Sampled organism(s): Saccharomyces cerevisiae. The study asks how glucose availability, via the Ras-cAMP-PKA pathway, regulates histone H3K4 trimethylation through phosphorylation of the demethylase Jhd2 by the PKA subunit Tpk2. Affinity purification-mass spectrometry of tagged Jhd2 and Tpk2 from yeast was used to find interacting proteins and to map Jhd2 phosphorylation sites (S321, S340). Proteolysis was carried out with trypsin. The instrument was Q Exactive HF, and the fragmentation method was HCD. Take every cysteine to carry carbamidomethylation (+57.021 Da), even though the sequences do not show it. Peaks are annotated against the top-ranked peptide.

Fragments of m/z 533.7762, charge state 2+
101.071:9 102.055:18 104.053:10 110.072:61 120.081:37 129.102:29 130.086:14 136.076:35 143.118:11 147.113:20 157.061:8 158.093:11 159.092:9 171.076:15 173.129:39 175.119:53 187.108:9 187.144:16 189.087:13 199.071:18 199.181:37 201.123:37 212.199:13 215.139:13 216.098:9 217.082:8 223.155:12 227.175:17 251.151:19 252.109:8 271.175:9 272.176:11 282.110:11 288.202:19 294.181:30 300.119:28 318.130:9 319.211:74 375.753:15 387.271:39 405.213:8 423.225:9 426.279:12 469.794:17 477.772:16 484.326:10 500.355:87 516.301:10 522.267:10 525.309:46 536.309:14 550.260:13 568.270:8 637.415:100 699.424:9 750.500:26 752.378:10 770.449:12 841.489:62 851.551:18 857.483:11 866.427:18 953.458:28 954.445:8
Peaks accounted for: 147.113 y1, 294.181 y2, 423.225 y3, 536.309 y4, 752.378 y6, 866.427 y7, 953.458 y8, 201.123 b2, 129.102 y1-H2O, 130.086 y1-NH3, 405.213 y3-H2O, 173.129 a2, 102.055 E immonium, 120.081 F immonium
Leading candidate: LSNTDLEFK
Confidence: 0.99
Modifications: none; Mass error: +3.4 ppm; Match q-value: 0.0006; Protein's organism: Saccharomyces cerevisiae; Measured neutral mass: 1065.538 Da; Termini: one end was not made by the enzyme; Stretches of unproven order: T4-D5